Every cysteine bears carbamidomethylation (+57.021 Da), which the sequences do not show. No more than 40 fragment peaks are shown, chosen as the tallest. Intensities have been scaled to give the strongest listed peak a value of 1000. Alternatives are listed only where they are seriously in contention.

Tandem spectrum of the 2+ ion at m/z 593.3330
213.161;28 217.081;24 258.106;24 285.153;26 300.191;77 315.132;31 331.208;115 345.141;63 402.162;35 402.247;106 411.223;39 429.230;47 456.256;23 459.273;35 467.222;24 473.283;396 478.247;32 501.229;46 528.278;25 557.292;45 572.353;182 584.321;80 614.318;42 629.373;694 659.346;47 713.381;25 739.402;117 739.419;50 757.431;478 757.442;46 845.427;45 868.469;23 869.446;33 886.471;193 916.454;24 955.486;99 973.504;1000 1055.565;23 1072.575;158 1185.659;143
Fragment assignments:
331.208,y3+ +GVR
402.247,y4+ +A
473.283,y5+ +A
572.353,y6+ +V
629.373,y7+ +G
757.431,y8+ +Q
886.471,y9+ +E
973.504,y10+ +S
1072.575,y11+ +V
213.161,b2+ +IV
300.191,b3+ +S
429.230,b4+ +E
557.292,b5+ +Q
614.318,b6+ +G
713.381,b7+ +V
456.256,y5-NH3+
868.469,y9-H2O+
869.446,y9-NH3+
955.486,y10-H2O+
478.247,y10-H2O++
528.278,y11-NH3++
411.223,b4-H2O+
584.321,p-H2O++
1185.659,p+
217.081,int(SE)
258.106,int(EQ)
285.153,int(QGV)
315.132,int(EQG)
345.141,int(SEQ)
402.162,int(SEQG)
Ranked matches:
  IVSEQGVAAGVR [near certain, 99%]
Modified residues: none
Calculated monoisotopic mass: 1184.6513 Da
Bonds covered: 9 of 11
Measured neutral mass: 1184.651 Da
Stretches of unproven order: G10-R12

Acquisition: Organism of origin: Caulobacter vibrioides NA1000. Conditions of this sample: strain: NA1000; material: whole cells. The proteins were cleaved with trypsin. What were the spectra measured on? timsTOF Pro.